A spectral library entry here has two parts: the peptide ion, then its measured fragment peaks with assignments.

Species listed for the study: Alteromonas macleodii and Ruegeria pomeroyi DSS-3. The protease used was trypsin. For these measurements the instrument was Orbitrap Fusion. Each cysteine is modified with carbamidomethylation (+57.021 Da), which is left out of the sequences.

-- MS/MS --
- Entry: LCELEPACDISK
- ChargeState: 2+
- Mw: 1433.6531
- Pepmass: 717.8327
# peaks
157.133 → 6
169.097 → 3 (internal PA)
175.119 → 3
183.113 → 11
197.128 → 3
199.071 → 6
215.139 → 4 (internal EL-CO)
221.092 → 3
225.123 → 4 (internal EL-H2O)
234.144 → 9 (y2)
243.134 → 8 (internal EL)
246.127 → 14 (a2)
257.095 → 14
262.085 → 8 (internal CE-CO)
272.069 → 2 (internal CE-H2O)
274.122 → 42 (b2)
276.065 → 5 (internal CD)
289.096 → 3
290.080 → 27 (internal CE)
312.155 → 19
329.127 → 8 (internal PAC)
335.134 → 14
347.102 → 5 (internal ACD)
347.229 → 6 (y3)
354.166 → 3 (internal ELE-H2O)
360.132 → 3
372.176 → 4 (internal ELE)
375.169 → 4 (a3)
385.152 → 4 (b3-H2O)
389.148 → 3 (internal CDI)
395.691 → 3 (y7++)
403.163 → 54 (b3)
420.224 → 3
444.154 → 36 (internal PACD)
462.255 → 8 (y4)
488.254 → 3 (a4)
516.248 → 6 (b4)
529.244 → 9
532.206 → 9 (internal CELE)
544.320 → 5
555.186 → 7
557.238 → 14 (internal PACDI)
622.286 → 11 (y5)
643.387 → 2
644.269 → 6 (internal PACDIS)
645.281 → 3
662.278 → 2
686.279 → 3
693.323 → 6 (y6)
730.419 → 7
772.364 → 5 (y7-H2O)
790.375 → 100 (y7)
801.456 → 8
901.407 → 14 (y8-H2O)
902.386 → 3 (y8-NH3)
902.504 → 8
919.417 → 19 (y8)
953.513 → 3
959.497 → 3
989.535 → 27
1032.501 → 17 (y9)
1102.621 → 3
1143.537 → 8 (y10-H2O)
1161.544 → 21 (y10)
Confidence: firm

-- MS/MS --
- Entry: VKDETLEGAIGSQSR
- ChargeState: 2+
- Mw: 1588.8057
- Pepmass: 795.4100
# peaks
152.057 → 13
175.119 → 14 (y1)
183.149 → 5
211.143 → 4 (b2-NH3)
216.087 → 6
226.119 → 7
228.171 → 23 (b2)
232.082 → 3
244.129 → 6 (internal KD)
245.076 → 5 (internal DE)
254.113 → 5
262.151 → 6 (y2)
272.124 → 14
325.187 → 4 (b3-H2O)
328.113 → 9 (internal DET-H2O)
343.197 → 23 (b3)
346.125 → 12 (internal DET)
355.160 → 5 (internal KDE-H2O)
373.172 → 6 (internal KDE)
383.156 → 4
390.209 → 5 (y3)
401.166 → 17
441.198 → 7
444.245 → 3 (a4)
454.227 → 5 (b4-H2O)
456.214 → 4
459.208 → 5 (internal DETL)
472.239 → 9 (b4)
474.222 → 4 (internal KDET)
477.242 → 9 (y4)
484.206 → 5
502.212 → 5
517.240 → 4 (y5-NH3)
534.263 → 47 (y5)
555.277 → 6 (b5-H2O)
569.292 → 5
573.287 → 5 (b5)
587.302 → 5
591.365 → 4
592.365 → 17
615.296 → 3
647.346 → 26 (y6)
658.379 → 5 (a6)
668.359 → 7 (b6-H2O)
686.373 → 8 (b6)
691.337 → 4
716.333 → 4
718.383 → 17 (y7)
736.869 → 6 (y14-H2O++)
745.875 → 30 (y14++)
775.405 → 100 (y8)
786.404 → 11 (prec-H2O++)
815.413 → 8 (b7)
886.434 → 6 (y9-H2O)
904.448 → 82 (y9)
943.467 → 8 (b9)
1017.531 → 48 (y10)
1056.555 → 6 (b10)
1118.577 → 49 (y11)
1229.609 → 6 (y12-H2O)
1247.621 → 32 (y12)
1344.637 → 8 (y13-H2O)
1345.623 → 9 (y13-NH3)
1362.649 → 95 (y13)
Confidence: firm

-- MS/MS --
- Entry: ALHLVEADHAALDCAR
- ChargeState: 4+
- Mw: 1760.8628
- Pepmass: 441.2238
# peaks
157.134 → 16 (a2)
158.092 → 14 (y1-NH3)
175.119 → 56 (y1)
185.165 → 18
191.117 → 32
197.128 → 9
219.112 → 12
223.107 → 8
223.154 → 12
226.118 → 9
233.165 → 12
244.129 → 8
246.156 → 38 (y2)
249.159 → 100
251.147 → 24
253.092 → 12
253.676 → 19
261.156 → 35
272.170 → 10
277.154 → 41
288.202 → 16
304.175 → 10 (b3-H2O)
322.187 → 51 (b3)
324.130 → 13 (internal ADH)
364.234 → 9 (internal LHL)
389.160 → 11 (y3-NH3)
392.194 → 8
401.694 → 15
406.186 → 51 (y3)
417.246 → 13
435.267 → 15 (b4)
437.213 → 12
457.219 → 10 (y8++)
461.249 → 10
472.733 → 9
477.778 → 15
479.757 → 9
480.252 → 13
489.246 → 36
490.249 → 48
493.756 → 29 (b9++)
510.798 → 11
516.314 → 8
521.213 → 26 (y4)
529.274 → 24 (b10++)
561.301 → 9
564.791 → 12 (b11++)
602.334 → 21
603.335 → 35
604.330 → 24
605.766 → 8 (y11-H2O++)
618.329 → 15
619.337 → 22
620.328 → 10
634.292 → 11 (y5)
661.327 → 23
663.388 → 24 (b6)
665.320 → 10
700.342 → 9
705.335 → 19 (y6)
717.392 → 14
766.398 → 18
776.367 → 19 (y7)
849.450 → 12 (b8)
Confidence: firm

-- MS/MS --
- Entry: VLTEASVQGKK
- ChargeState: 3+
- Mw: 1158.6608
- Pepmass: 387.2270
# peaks
157.060 → 5
159.076 → 9 (internal AS)
159.113 → 7
168.065 → 15
171.112 → 5
173.092 → 6
175.119 → 27
185.092 → 15
185.165 → 100 (a2)
186.123 → 16 (internal GK)
187.071 → 6
187.144 → 16 (internal LT-CO)
197.128 → 12 (internal LT-H2O)
203.102 → 85 (internal TE-CO)
213.087 → 10 (internal TE-H2O)
213.159 → 22 (b2)
215.139 → 11 (internal LT)
228.134 → 7 (internal VQ)
231.097 → 72 (internal TE)
240.134 → 8
275.207 → 8 (y2)
288.202 → 16
289.162 → 5
296.171 → 8
297.153 → 8
302.134 → 11 (internal TEA)
310.176 → 6
314.181 → 12 (internal QGK)
315.163 → 7
326.171 → 6
332.229 → 31 (y3)
336.213 → 6
343.521 → 5
359.216 → 9 (y7++)
371.155 → 5
371.202 → 21
403.203 → 23
414.732 → 15 (y8-H2O++)
423.738 → 5 (y8++)
442.232 → 24
443.262 → 26 (y4-NH3)
460.288 → 24 (y4)
465.255 → 5 (y9-H2O++)
466.252 → 17
474.260 → 17 (y9++)
479.253 → 5
485.283 → 8
513.278 → 29
514.777 → 39
559.356 → 18 (y5)
573.309 → 26
574.304 → 6
584.313 → 5
641.332 → 11
644.347 → 10
646.386 → 41 (y6)
648.385 → 5
699.413 → 7 (y7-H2O)
717.424 → 95 (y7)
741.349 → 8
828.461 → 7
846.469 → 23 (y8)
947.510 → 8 (y9)
957.490 → 6
Confidence: firm

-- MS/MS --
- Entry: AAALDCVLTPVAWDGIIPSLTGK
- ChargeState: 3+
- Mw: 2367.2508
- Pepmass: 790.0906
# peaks
159.091 → 43 (immonium W)
167.081 → 3 (internal PS-H2O)
169.097 → 5
169.133 → 14 (internal PV-CO)
185.092 → 4 (internal PS)
185.128 → 4 (internal AL)
187.086 → 5
197.128 → 14 (internal PV)
204.134 → 8 (y2)
214.118 → 15 (b3)
230.129 → 5 (internal AW-CO)
258.124 → 8 (internal AW)
260.106 → 4 (internal CV)
268.165 → 14 (internal PVA)
280.165 → 6 (internal TPV-H2O)
284.124 → 4
285.086 → 9
286.139 → 6 (internal DGI)
298.139 → 3
298.175 → 9 (internal TPV)
300.155 → 4 (internal ALD)
302.113 → 8 (internal WD)
305.181 → 17 (y3)
327.202 → 4 (b4)
341.146 → 5
342.108 → 4
359.133 → 6 (internal WDG)
369.212 → 4 (internal TPVA)
373.149 → 4 (internal AWD)
375.133 → 5 (internal DCV)
381.211 → 6
399.224 → 9 (internal DGII)
418.266 → 6 (y4)
430.170 → 3 (internal AWDG)
442.226 → 3 (b5)
444.224 → 4
454.246 → 3 (internal PVAW)
474.250 → 4
488.217 → 4 (internal LDCV)
505.296 → 5 (y5)
569.265 → 9
584.340 → 7 (y6-H2O)
602.274 → 4
602.350 → 100 (y6)
626.290 → 3 (internal PVAWDG)
630.290 → 4
670.310 → 3
697.410 → 3
701.325 → 10 (b7)
715.433 → 32 (y7)
784.360 → 3
802.372 → 3
810.473 → 4
814.409 → 6 (b8)
828.521 → 5 (y8)
844.418 → 3
885.540 → 29 (y9)
897.448 → 12 (b9-H2O)
915.460 → 10 (b9)
1000.566 → 22 (y10)
1044.566 → 8
1182.628 → 3
1186.645 → 9 (y11)
1257.685 → 6 (y12)
Confidence: firm